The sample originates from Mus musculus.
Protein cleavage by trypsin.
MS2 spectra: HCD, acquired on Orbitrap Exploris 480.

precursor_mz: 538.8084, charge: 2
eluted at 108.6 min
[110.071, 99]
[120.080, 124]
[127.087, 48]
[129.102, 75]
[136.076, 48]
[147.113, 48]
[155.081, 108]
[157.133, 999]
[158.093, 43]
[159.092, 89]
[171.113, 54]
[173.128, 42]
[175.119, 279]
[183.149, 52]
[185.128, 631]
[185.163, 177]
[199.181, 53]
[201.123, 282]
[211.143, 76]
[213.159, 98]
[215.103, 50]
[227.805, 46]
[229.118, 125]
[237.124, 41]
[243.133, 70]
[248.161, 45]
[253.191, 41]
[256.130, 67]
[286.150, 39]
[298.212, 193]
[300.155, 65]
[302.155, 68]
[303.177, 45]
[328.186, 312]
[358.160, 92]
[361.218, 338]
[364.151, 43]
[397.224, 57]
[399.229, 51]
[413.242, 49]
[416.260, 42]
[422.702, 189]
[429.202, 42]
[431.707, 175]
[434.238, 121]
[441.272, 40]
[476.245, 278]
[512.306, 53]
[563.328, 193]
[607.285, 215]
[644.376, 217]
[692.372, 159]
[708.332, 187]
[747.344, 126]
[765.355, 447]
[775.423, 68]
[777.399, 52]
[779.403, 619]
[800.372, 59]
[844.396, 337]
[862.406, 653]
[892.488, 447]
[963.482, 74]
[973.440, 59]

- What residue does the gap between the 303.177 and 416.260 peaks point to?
  The gap comes to 113.083. The residue that fits is leucine or isoleucine (L/I), residue mass 113.084.

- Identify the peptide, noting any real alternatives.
  ALLSEFLQR
How sure: firm

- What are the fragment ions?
  y1+	175.119
y2+	303.177
y3+	416.260
y4+	563.328
y5+	692.372
y6+	779.403
y7+	892.488
b2+	185.128
b3+	298.212
y1-NH3+	158.093
y2-NH3+	286.150
a2+	157.133
int. SEF	364.151
imm(F)	120.080
Looks chimeric with: AILVDLEPGTMDSVR (3+, m/z 539.28): y3+ 361.218, y4+ 476.245, b5+ 512.306, y5+ 607.285, y6+ 708.332, y7+ 765.355, y8+ 862.406